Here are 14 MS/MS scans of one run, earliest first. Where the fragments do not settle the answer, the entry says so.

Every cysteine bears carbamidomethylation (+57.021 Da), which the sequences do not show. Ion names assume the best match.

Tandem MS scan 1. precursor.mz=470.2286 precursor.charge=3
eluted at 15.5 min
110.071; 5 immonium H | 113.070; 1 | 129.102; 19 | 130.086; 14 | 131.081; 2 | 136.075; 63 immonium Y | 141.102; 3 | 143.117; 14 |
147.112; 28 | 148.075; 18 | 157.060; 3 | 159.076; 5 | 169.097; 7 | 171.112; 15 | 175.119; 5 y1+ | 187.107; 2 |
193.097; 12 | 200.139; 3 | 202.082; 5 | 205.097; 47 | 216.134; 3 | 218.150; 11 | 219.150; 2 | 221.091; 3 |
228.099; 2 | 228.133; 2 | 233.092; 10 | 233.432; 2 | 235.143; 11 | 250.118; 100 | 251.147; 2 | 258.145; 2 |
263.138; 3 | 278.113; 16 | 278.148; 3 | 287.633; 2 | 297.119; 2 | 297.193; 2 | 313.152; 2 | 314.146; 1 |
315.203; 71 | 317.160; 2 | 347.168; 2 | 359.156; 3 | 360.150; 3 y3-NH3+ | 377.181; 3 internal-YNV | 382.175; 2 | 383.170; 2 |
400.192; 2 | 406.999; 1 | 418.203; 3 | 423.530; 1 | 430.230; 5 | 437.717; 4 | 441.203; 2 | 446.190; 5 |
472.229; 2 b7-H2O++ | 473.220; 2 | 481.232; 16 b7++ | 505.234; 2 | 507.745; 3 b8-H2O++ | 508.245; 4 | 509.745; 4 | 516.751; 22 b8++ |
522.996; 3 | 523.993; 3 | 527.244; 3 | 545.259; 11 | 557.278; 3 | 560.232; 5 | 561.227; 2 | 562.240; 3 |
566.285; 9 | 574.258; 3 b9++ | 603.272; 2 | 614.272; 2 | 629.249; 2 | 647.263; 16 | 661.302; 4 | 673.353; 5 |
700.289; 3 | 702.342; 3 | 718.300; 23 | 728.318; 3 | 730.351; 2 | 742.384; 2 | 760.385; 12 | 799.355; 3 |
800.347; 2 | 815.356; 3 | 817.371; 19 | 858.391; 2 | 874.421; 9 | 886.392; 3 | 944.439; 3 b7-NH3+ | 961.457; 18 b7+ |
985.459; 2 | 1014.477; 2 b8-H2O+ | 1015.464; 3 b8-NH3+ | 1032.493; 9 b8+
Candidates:
1) QRYHYNVADSR, leaning, 70%

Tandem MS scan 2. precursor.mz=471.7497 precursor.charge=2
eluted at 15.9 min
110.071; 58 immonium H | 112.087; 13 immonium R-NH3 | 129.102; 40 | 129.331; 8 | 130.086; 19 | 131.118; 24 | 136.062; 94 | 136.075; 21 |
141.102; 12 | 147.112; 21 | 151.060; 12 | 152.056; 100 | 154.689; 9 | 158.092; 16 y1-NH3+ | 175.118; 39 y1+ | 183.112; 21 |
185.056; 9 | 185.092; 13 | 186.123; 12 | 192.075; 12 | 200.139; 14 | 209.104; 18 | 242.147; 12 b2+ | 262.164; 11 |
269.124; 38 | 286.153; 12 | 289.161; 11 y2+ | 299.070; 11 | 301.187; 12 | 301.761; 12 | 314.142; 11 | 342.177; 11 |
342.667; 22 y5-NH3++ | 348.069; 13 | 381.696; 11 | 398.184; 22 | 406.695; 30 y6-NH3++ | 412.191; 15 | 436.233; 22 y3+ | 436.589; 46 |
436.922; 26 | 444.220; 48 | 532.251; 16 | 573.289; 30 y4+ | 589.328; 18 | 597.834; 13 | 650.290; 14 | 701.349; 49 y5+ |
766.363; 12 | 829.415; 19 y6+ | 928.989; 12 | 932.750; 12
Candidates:
1) LQQHFNR, confident, 99%
Molecular formula: C41H63N15O11 | Calculated monoisotopic mass: 941.4831 Da | Precursor error: +1.8 ppm | Matched intensity: 27% | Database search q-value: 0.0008

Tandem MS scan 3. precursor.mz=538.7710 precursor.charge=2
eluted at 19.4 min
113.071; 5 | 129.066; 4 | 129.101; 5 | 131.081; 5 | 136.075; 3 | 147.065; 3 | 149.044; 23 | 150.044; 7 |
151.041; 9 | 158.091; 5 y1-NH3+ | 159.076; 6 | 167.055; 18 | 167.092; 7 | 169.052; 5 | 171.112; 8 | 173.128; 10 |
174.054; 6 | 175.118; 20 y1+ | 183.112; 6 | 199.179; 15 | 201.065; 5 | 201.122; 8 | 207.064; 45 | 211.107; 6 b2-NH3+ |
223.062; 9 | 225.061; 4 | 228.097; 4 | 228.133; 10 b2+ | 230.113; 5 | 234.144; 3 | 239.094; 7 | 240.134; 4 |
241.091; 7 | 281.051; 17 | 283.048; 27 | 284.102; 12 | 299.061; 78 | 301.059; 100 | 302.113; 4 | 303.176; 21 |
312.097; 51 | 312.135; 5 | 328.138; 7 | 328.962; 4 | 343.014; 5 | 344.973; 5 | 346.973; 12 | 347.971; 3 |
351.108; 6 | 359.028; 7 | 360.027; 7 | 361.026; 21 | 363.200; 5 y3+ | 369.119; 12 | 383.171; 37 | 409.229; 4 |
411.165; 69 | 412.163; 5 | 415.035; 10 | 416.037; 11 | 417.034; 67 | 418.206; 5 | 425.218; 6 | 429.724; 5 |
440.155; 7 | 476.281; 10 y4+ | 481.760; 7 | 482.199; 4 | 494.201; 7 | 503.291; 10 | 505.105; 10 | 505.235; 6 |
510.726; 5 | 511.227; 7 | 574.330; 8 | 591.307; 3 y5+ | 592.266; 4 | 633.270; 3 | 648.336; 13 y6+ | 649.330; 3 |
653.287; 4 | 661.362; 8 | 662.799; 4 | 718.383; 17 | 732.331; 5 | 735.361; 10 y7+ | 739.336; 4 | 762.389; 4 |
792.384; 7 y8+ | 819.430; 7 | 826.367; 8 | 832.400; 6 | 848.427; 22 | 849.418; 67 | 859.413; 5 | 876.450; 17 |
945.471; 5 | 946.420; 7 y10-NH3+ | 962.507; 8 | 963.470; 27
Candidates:
1) INGGSGDISTR, fairly confident, 90%
Molecular formula: C42H73N15O18 | Calculated monoisotopic mass: 1075.5258 Da | Precursor error: +1.5 ppm | Matched intensity: 8% | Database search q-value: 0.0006

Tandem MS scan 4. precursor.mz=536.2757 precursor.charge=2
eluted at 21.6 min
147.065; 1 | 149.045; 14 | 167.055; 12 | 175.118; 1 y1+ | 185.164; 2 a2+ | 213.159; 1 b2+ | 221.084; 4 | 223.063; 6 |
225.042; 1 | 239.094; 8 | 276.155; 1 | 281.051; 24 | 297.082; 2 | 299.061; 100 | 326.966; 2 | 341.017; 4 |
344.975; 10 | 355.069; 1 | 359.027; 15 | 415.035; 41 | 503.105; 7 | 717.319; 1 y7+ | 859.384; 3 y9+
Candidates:
1) LVAASGEPGDR, fairly confident, 90%
Molecular formula: C44H74N14O17 | Calculated monoisotopic mass: 1070.5356 Da | Precursor error: +1.1 ppm | Matched intensity: 3% | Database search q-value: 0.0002

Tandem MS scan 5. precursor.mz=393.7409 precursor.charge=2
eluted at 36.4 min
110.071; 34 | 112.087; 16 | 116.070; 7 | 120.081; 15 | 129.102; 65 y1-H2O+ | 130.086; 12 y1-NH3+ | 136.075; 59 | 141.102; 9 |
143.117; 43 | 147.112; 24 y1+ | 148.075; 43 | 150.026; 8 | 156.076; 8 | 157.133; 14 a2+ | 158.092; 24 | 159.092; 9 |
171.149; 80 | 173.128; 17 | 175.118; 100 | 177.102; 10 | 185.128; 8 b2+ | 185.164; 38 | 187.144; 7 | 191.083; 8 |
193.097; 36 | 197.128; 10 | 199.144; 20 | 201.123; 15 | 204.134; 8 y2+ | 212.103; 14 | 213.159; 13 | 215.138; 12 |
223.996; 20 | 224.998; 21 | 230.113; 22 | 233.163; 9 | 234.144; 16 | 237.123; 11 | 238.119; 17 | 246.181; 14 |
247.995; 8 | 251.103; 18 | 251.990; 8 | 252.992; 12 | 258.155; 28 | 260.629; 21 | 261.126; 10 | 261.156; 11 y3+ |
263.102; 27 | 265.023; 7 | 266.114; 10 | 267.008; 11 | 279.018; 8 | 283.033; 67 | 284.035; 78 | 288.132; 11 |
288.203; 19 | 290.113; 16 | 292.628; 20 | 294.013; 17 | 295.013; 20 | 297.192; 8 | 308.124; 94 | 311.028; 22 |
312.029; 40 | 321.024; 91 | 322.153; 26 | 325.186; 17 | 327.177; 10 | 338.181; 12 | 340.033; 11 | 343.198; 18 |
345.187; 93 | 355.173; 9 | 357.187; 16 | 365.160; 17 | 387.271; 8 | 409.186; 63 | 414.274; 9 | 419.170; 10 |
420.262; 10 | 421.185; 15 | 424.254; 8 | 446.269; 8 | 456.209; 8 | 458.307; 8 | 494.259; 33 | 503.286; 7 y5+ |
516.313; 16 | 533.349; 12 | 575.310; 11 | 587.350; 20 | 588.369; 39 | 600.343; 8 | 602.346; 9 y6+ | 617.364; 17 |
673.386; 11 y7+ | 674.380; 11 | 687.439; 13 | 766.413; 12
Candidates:
1) IAVLEGGK, fairly confident, 90%
Molecular formula: C35H63N9O11 | Calculated monoisotopic mass: 785.4647 Da | Precursor error: +3.2 ppm | Matched intensity: 8% | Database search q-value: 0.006

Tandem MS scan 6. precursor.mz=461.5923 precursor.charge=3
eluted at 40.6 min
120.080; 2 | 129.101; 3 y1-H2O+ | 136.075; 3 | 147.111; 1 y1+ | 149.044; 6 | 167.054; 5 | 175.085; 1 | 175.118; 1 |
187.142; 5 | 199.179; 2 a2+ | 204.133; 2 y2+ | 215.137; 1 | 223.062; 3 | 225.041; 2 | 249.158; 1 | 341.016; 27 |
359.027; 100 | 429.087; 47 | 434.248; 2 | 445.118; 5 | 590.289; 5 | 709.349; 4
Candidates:
1) LLTESSHAGAVIGK, tentative, 60%

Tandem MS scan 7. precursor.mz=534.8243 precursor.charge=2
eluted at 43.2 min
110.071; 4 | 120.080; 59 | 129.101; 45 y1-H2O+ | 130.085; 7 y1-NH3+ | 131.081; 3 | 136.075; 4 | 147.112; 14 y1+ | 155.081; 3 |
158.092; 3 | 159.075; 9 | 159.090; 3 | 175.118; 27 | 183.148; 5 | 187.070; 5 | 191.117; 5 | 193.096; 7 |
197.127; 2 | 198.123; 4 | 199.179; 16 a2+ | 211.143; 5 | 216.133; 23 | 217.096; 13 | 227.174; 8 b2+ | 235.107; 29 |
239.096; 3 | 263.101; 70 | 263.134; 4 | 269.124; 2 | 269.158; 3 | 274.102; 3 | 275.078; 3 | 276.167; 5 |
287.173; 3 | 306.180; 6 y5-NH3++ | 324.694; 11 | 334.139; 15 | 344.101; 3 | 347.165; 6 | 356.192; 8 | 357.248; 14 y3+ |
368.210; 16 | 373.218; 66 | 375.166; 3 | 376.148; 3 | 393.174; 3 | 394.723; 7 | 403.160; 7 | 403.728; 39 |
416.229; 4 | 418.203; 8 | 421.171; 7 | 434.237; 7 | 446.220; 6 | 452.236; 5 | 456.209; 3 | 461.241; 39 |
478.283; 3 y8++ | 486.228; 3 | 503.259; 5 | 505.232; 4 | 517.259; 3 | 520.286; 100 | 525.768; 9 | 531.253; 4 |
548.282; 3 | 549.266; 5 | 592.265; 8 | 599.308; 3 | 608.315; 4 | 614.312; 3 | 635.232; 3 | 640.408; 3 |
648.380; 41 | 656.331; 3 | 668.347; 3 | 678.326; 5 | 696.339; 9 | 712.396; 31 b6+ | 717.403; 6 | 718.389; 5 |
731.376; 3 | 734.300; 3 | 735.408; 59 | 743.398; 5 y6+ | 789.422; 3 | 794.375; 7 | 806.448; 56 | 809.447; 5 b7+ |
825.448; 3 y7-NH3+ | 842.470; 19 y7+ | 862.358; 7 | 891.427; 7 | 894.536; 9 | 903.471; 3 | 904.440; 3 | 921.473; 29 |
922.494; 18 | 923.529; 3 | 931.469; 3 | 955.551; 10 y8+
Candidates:
1) ILVDRDPIK, fairly confident, 90%
Molecular formula: C48H85N13O14 | Calculated monoisotopic mass: 1067.6339 Da | Precursor error: +0.1 ppm | Matched intensity: 15% | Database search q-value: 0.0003
Probable co-eluting peptide: FDASKFPTR/2 at m/z 534.78, with 175.118 = y1+, 263.101 = b2+, 276.167 = y2+, 334.139 = b3+, 373.218 = y3+, 421.171 = b4+, 520.286 = y4+, 549.266 = b5+, 648.380 = y5+, 735.408 = y6+, 806.448 = y7+, 921.473 = y8+

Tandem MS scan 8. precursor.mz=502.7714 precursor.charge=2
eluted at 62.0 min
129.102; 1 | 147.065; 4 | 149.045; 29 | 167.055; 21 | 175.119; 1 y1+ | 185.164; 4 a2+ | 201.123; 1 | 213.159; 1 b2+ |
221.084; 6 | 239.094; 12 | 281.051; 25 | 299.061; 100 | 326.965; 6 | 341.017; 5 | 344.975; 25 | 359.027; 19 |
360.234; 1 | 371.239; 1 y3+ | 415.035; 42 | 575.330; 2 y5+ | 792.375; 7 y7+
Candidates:
1) VLGCGFPVR, fairly confident, 90%
Molecular formula: C45H73N13O11S | Calculated monoisotopic mass: 1003.5273 Da | Precursor error: +0.9 ppm | Matched intensity: 5% | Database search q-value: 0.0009

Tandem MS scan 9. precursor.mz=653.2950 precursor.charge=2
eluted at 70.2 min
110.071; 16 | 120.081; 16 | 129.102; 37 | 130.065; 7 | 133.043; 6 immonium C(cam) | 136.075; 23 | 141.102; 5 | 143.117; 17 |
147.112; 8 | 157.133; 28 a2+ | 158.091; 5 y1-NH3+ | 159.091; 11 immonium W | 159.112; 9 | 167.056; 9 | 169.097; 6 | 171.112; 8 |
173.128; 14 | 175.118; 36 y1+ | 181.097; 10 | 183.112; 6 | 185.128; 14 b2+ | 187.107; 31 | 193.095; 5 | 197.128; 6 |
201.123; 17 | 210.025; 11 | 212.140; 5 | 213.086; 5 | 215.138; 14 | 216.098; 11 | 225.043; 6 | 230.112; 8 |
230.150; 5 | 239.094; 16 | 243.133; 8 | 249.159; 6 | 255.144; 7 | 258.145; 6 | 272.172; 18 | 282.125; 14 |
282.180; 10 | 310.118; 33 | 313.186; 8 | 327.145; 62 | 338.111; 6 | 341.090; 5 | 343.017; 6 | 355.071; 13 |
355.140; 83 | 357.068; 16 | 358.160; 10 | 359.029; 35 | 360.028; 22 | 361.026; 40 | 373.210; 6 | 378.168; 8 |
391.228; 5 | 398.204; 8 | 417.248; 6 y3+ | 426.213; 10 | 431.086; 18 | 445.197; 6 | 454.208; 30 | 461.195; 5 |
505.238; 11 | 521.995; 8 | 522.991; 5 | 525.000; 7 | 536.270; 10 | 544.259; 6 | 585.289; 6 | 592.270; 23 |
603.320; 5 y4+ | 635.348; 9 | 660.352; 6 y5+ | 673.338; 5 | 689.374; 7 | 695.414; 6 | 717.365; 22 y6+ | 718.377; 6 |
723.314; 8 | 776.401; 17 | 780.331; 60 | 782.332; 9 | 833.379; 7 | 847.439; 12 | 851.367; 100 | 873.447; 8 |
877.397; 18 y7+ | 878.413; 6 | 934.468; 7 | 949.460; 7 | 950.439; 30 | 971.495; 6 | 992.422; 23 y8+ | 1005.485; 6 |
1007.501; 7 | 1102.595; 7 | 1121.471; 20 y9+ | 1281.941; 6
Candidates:
1) ALEDCGGWLER, fairly confident, 90%
Molecular formula: C55H84N16O19S | Calculated monoisotopic mass: 1304.5819 Da | Precursor error: -5.0 ppm | Matched intensity: 14% | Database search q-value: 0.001

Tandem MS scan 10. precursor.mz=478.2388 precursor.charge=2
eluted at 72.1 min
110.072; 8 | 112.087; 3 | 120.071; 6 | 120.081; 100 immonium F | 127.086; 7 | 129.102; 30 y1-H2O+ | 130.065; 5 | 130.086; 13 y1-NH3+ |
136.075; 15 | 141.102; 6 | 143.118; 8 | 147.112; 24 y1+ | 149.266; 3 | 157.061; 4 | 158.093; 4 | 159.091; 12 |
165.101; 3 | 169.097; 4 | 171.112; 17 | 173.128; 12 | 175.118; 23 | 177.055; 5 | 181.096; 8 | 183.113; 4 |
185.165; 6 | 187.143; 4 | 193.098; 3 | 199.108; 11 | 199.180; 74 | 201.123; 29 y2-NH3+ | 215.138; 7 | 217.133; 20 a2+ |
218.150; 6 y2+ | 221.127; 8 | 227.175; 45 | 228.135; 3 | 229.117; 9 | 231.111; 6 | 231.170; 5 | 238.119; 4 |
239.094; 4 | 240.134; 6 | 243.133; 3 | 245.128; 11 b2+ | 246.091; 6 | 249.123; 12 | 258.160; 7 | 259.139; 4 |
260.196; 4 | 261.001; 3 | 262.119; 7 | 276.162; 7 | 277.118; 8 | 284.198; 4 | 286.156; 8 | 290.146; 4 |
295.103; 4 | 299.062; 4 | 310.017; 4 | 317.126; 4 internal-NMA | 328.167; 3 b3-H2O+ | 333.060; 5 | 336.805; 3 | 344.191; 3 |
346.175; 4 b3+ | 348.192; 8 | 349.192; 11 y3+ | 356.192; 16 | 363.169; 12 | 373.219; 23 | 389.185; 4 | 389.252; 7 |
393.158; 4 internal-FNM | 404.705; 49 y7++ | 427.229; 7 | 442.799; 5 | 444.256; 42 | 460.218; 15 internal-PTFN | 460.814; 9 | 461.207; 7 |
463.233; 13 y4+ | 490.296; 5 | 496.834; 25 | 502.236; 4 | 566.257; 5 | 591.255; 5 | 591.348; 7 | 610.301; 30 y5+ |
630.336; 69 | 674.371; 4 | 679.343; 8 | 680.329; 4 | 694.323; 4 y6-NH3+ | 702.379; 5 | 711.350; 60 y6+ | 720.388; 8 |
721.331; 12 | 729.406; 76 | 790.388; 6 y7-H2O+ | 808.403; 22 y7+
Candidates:
1) FPTFNMAK, confident, 99%
Molecular formula: C45H66N10O11S | Calculated monoisotopic mass: 954.4633 Da | Precursor error: -0.3 ppm | Matched intensity: 36% | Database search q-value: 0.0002

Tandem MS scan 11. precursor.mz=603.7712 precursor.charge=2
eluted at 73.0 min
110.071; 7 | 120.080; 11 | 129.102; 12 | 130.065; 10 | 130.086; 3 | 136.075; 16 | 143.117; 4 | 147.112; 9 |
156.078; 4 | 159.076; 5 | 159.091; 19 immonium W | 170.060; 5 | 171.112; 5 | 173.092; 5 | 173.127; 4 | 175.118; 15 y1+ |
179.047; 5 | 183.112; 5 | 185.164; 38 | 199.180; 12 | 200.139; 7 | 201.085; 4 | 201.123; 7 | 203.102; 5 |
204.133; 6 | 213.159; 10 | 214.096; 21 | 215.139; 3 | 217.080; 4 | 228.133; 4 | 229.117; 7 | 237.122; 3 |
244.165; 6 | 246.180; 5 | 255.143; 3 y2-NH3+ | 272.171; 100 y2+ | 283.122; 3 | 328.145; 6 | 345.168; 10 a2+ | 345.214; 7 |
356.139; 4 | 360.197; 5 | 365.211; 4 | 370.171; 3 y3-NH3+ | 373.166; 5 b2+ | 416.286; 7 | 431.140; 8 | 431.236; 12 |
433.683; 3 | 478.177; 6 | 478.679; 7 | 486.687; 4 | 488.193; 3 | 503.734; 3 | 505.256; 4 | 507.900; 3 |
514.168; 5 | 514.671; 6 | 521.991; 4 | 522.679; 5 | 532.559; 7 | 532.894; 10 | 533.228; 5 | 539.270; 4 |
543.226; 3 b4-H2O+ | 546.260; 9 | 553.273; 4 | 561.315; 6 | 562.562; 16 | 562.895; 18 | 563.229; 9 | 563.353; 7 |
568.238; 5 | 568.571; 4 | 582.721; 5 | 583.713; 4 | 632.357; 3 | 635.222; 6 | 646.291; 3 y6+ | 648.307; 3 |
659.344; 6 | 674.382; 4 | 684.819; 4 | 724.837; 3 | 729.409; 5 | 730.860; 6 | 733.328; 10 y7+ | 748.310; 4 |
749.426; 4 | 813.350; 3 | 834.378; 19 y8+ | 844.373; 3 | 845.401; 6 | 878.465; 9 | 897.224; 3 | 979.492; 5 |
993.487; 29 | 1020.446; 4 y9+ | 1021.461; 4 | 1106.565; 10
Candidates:
1) WWTSGAMDPR, confident, 99%
Molecular formula: C54H75N15O15S | Calculated monoisotopic mass: 1205.5288 Da | Precursor error: -0.8 ppm | Matched intensity: 25% | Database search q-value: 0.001

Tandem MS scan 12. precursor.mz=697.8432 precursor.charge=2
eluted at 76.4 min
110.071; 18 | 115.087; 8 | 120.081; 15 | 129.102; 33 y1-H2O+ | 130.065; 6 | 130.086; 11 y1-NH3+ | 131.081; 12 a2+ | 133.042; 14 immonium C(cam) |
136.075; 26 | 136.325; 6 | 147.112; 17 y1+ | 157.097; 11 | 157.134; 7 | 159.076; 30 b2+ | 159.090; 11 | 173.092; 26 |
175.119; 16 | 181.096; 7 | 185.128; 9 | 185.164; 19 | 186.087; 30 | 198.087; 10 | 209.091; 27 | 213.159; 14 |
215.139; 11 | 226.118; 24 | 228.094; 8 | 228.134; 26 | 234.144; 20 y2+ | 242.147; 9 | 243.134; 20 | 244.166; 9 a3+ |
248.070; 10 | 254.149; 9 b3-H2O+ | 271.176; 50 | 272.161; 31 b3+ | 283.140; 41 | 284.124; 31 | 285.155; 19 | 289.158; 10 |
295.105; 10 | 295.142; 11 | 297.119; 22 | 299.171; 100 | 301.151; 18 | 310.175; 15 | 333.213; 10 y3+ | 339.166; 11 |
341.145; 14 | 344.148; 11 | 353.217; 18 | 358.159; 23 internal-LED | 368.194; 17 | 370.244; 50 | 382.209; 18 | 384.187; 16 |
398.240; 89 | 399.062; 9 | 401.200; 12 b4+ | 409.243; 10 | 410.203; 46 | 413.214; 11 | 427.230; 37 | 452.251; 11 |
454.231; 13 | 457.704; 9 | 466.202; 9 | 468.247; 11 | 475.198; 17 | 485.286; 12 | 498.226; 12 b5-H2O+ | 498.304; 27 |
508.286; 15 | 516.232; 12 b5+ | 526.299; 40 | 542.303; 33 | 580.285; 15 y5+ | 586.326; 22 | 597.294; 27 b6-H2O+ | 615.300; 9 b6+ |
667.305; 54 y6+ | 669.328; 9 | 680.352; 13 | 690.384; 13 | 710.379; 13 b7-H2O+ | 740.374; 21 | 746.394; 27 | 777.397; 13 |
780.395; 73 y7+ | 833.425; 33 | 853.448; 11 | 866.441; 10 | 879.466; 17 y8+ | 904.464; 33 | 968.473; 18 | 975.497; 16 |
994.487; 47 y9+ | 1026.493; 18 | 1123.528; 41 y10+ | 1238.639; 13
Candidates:
1) SALEDVISSCVSK, confident, 99%
Molecular formula: C57H99N15O23S | Calculated monoisotopic mass: 1393.6759 Da | Precursor error: -2.9 ppm | Matched intensity: 27% | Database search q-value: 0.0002

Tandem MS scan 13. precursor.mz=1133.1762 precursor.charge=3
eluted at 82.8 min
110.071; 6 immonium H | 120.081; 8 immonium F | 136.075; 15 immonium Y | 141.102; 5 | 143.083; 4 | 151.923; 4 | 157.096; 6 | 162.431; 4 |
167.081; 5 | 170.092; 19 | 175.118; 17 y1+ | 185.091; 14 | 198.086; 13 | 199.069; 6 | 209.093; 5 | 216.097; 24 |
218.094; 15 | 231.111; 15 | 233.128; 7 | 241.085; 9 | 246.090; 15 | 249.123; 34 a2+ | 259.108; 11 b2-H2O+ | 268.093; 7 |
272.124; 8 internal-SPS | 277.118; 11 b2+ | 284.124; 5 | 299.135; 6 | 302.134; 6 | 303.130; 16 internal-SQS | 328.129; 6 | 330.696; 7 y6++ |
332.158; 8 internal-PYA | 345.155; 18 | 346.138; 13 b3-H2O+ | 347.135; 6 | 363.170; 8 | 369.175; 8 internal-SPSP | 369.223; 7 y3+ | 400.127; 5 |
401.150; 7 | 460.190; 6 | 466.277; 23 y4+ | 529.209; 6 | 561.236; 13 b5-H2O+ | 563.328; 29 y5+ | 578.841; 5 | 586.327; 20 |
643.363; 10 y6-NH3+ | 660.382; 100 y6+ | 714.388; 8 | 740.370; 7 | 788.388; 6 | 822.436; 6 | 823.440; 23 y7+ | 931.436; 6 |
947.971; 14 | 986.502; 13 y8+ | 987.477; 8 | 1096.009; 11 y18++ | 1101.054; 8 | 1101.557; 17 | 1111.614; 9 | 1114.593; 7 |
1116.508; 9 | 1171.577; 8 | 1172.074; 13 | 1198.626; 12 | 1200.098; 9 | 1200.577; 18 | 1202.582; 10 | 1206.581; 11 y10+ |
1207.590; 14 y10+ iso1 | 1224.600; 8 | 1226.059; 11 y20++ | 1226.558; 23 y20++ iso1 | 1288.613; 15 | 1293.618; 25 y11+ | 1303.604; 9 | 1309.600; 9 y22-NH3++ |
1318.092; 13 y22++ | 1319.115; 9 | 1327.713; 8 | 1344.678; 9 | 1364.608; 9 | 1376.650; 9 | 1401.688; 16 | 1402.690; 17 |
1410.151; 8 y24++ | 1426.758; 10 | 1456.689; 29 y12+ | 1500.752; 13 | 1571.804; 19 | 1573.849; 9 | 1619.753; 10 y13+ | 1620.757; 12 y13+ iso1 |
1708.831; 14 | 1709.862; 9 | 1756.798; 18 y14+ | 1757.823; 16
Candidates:
1) EFSQSPSPSPYAFTDHYYSGYYYPPPPPR, confident, 99%
Molecular formula: C162H209N35O47 | Calculated monoisotopic mass: 3396.5040 Da | Precursor error: +0.8 ppm | Matched intensity: 47% | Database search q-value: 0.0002

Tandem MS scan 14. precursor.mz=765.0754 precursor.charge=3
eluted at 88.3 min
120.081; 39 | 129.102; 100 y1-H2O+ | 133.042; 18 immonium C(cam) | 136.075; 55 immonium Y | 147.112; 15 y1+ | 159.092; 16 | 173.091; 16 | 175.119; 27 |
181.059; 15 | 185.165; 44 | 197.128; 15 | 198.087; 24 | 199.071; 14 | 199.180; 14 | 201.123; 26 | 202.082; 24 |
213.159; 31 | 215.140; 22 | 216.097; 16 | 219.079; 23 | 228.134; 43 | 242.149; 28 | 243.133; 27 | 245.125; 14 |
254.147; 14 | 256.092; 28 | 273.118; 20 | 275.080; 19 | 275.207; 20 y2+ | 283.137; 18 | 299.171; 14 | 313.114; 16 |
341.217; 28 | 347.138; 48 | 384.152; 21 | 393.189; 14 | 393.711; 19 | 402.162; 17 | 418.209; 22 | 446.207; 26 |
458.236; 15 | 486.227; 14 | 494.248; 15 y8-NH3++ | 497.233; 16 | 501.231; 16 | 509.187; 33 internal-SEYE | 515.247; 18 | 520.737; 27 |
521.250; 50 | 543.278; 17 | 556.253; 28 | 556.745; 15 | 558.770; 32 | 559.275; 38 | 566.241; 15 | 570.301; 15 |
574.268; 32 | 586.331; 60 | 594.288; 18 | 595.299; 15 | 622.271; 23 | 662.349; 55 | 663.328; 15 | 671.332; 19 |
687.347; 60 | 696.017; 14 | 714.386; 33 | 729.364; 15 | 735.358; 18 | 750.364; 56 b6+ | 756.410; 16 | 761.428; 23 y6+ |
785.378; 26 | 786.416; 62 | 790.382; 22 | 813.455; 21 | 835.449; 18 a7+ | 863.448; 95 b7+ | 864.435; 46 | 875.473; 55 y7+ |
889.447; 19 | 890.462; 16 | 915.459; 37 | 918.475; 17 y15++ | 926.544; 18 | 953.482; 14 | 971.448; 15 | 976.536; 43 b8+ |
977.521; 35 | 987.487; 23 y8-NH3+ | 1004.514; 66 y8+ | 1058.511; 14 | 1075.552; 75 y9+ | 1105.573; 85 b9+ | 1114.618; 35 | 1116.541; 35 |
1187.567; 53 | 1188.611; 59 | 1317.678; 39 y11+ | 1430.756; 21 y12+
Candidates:
1) KISEYEIIEIAENVCNLKK, confident, 99%
Molecular formula: C101H169N25O33S | Calculated monoisotopic mass: 2292.2035 Da | Precursor error: +0.4 ppm | Matched intensity: 30% | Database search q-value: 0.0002

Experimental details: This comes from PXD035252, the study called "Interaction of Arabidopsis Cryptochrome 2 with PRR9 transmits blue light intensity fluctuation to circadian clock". The sample was taken from Arabidopsis thaliana. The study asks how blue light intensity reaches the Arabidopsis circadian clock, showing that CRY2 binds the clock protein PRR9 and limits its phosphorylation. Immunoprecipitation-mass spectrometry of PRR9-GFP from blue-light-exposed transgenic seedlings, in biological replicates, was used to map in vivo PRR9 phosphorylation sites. Cleavage enzyme: trypsin. Instrument: Orbitrap Fusion Lumos, HCD.